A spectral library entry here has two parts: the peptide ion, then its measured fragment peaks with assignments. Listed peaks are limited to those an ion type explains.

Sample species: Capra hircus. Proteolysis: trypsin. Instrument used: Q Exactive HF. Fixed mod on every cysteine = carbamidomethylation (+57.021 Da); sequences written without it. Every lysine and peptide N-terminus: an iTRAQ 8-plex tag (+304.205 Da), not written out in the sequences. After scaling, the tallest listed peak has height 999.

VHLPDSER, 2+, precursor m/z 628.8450
110.071:702 (imm(H)); 158.093:195 (y1-NH3); 175.119:781 (y1); 376.285:162 (a1)
391.194:999 (y3); 404.277:818 (b1); 513.341:208 (a2); 541.340:322 (b2)
586.249:255 (y5-NH3); 603.274:741 (y5); 716.361:226 (y6); 853.413:665 (y7)
Chance of being right: 98%